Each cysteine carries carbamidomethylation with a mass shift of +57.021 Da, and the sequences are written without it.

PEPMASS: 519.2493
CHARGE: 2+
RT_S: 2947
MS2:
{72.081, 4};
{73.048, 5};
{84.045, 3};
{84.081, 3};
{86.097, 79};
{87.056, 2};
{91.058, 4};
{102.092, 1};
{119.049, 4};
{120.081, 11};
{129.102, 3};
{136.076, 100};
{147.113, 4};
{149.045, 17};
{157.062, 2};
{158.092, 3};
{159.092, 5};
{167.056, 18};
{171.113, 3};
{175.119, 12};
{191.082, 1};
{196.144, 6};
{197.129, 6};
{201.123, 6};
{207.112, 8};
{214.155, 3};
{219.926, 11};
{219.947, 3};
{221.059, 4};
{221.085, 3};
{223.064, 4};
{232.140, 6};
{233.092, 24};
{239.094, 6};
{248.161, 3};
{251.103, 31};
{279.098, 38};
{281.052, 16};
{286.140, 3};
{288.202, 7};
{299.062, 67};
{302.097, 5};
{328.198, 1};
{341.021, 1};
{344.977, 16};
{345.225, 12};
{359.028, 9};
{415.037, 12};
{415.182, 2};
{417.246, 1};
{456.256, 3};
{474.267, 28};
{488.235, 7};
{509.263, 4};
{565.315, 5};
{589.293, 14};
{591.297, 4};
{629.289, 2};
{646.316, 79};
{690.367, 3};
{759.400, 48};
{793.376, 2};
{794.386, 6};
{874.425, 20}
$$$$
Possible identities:
#1 YDIGDELGR (0.80)
#2 YDLGDEIGR (0.20)
Measured neutral mass: 1036.484 Da
What each peak is (top candidate):
y1	175.119
y2	232.140
y3	345.225
y4	474.267
y5	589.293
y6	646.316
y7	759.400
y8	874.425
b2	279.098
y1-NH3	158.092
y3-NH3	328.198
y4-H2O	456.256
y6-NH3	629.289
a2	251.103
internal-IG	171.113
internal-DIG	286.140
internal-GDE	302.097
internal-IGDE	415.182
immonium E-H2O	84.045
immonium L/I	86.097
immonium Y	136.076

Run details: Sample organism: Drosophila melanogaster. Recorded for this sample: material: flight muscle. enzyme=trypsin. Acquisition details: instrument Q Exactive HF, fragmentation HCD.